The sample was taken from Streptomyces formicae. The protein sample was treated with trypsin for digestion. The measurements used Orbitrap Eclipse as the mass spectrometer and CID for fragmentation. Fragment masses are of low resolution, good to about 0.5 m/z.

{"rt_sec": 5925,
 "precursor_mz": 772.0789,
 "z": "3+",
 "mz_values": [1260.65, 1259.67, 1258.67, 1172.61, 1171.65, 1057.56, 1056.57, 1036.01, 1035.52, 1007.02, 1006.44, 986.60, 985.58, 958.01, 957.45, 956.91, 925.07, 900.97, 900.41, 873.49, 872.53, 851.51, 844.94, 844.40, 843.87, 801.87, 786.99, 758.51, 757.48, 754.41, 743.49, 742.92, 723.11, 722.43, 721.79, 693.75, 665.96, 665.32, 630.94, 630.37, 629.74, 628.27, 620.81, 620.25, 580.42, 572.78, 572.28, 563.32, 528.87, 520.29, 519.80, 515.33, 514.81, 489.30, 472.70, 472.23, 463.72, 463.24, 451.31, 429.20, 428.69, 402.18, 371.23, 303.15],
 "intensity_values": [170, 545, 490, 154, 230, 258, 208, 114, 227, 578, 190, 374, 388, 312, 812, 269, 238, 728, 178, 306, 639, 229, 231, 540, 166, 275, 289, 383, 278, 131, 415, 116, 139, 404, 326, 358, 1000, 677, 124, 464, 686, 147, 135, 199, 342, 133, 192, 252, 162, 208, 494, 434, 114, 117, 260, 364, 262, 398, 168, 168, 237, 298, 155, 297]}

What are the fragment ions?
{"957.45": "b15(2+)", "629.74": "b9(2+) or y12(2+)", "665.32": "b10(2+)", "872.53": "y8", "1007.02": "b16(2+)", "844.40": "b13(2+)", "1258.67": "y12 or b9", "515.33": "y5", "985.58": "y9", "472.23": "b6(2+)", "721.79": "b11(2+)", "873.49": "y8 13C", "402.18": "y4", "303.15": "y3", "757.48": "y7", "428.69": "b5(2+)", "844.94": "y16(2+)", "1171.65": "y11", "1035.52": "b17(2+)", "1056.57": "y10 or b7", "572.28": "b8(2+)", "900.41": "b14(2+)", "528.87": "y10(2+) or b7(2+)", "371.23": "b4(2+)", "1172.61": "y11 13C", "620.81": "b9-18(2+) or y12-18(2+)", "489.30": "b2"}

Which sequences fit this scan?
[TMTpro]-AIHDDSISDALDEILVGAR
Confidence: 99%

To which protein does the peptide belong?
Rossmann fold nucleotide-binding protein (KY5_5805c, A0A291QHA3), residues 141 to 159.

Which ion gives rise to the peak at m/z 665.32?
m/z 665.32, ion b10(2+), the first 10 residues (AIHDDSISDA), charge 2+.

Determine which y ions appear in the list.
y3, y4, y5, y7, y8, y9, y11 and y16.

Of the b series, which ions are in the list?
b2, b4, b5, b6, b8, b10, b11, b13, b14, b15, b16 and b17.